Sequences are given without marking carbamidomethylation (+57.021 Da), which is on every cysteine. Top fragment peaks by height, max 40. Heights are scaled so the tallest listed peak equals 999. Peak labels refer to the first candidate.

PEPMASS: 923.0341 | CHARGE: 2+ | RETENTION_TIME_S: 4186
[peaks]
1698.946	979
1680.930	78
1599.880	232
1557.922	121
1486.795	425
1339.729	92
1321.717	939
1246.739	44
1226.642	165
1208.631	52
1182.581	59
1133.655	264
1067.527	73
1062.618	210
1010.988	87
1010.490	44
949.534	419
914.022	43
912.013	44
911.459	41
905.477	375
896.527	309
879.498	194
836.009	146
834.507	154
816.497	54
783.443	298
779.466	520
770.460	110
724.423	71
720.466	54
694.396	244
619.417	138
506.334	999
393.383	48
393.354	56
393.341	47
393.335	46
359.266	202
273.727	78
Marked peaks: 359.266 is y3; 506.334 is y4; 619.417 is y5; 694.396 is b6-H2O; 720.466 is y6; 770.460 is y14-H2O^2; 779.466 is y14^2; 783.443 is b7; 816.497 is y7-H2O; 834.507 is y7; 836.009 is y15^2; 896.527 is b8; 914.022 is precursor-H2O^2; 949.534 is y8; 1062.618 is y9; 1133.655 is y10; 1208.631 is b11-H2O; 1226.642 is b11; 1246.739 is y11; 1321.717 is b12-H2O; 1339.729 is b12; 1486.795 is b13; 1557.922 is y14; 1599.880 is b14; 1680.930 is b15-H2O; 1698.946 is b15
Proposed peptide: [+43.0058]-MIPITLALDNTLFLVK (prob. 0.85)
Mods: carbamylation on the N-terminus | Theoretical neutral mass: 1844.0481 Da | Mass error: +3.0 ppm | Residues the ladder does not order: P3-T5

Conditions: Protease for the digest: trypsin. Mass spectrometer LTQ Orbitrap, fragmentation CID.